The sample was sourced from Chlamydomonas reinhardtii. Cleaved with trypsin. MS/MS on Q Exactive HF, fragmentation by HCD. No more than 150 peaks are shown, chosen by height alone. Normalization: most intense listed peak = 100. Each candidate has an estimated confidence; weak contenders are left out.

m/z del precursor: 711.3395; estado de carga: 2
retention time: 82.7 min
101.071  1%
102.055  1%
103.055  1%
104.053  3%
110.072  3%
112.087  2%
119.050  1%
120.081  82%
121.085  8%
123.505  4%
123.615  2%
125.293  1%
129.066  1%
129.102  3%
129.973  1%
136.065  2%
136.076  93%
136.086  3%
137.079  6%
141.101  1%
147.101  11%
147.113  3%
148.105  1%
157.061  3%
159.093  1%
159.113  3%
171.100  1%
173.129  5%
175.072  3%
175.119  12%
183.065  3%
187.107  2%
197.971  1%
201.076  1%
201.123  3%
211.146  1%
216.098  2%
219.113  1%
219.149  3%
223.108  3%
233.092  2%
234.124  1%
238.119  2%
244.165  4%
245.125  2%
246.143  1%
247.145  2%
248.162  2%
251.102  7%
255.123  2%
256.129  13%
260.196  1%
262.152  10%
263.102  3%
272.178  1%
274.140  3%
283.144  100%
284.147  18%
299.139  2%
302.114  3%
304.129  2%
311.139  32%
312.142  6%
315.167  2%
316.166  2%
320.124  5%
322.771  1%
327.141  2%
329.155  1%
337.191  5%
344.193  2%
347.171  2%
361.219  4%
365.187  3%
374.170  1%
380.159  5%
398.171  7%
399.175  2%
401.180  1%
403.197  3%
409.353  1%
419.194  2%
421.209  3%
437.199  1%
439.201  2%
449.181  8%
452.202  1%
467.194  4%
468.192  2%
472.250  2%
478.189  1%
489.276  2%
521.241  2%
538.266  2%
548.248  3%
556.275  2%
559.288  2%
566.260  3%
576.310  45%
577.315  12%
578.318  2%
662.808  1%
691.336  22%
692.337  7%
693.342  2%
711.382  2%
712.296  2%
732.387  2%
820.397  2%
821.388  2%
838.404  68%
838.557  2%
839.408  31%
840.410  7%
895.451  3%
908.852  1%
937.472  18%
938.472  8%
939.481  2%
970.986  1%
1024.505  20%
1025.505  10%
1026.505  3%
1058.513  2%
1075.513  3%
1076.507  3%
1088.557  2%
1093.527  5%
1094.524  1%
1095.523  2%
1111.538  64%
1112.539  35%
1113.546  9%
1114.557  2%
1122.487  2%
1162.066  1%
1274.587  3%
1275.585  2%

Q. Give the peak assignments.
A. y1 +R (175.119); y2 +S (262.152); y3 +V (361.219); y4 +Q (489.276); y5 +S (576.310); y6 +D (691.336); y7 +F (838.404); y8 +V (937.472); y9 +S (1024.505); y10 +S (1111.538); y10++ (556.275); b2 +FY (311.139); b3 +S (398.171); y2-NH3 (245.125); y3-NH3 (344.193); y4-NH3 (472.250); y5-NH3 (559.288); y7-H2O (820.397); y10-H2O (1093.527); b3-H2O (380.159); b4-H2O (467.194); b5-H2O (566.260); a2 (283.144); int(SS-H2O) (157.061); int(SV-CO) (159.113); int(SS) (175.072); int(SV) (187.107); int(SQ) (216.098); int(VF-CO) (219.149); int(YS-CO) (223.108); int(YS-H2O) (233.092); int(VF) (247.145); int(YS) (251.102); int(SSV-H2O) (256.129); int(FD) (263.102); int(SSV) (274.140); int(SQV) (315.167); int(SSVF) (421.209); imm. Q (101.071); imm. R-NH3 (112.087); imm. F (120.081); imm. Y (136.076); imm. F M+1 (121.085); imm. Y M+1 (137.079); a2 M+1 (284.147); b2 M+1 (312.142); b3 M+1 (399.175); b4-H2O M+1 (468.192); y5 M+1 (577.315); y5 M+2 (578.318); y6 M+1 (692.337); y6 M+2 (693.342); y7 M+1 (839.408); y7 M+2 (840.410); y8 M+1 (938.472); y8 M+2 (939.481); y9 M+1 (1025.505); y9 M+2 (1026.505); y10-H2O M+1 (1094.524); y10-H2O M+2 (1095.523); y10 M+1 (1112.539); y10 M+2 (1113.546); y10 M+3 (1114.557)

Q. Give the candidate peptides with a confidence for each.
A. FYSSVFDSQVSR
Posterior probability: 0.99
Other possibilities: none found

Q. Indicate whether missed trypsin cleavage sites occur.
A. Count: 0.

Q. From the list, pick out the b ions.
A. b2 and b3.

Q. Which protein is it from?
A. Uncharacterized protein (CHLRE_12g496100v5, A8JGP1), residues 76 to 87.

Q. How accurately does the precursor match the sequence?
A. Theory gives m/z 711.3384; the error is then +1.5 ppm.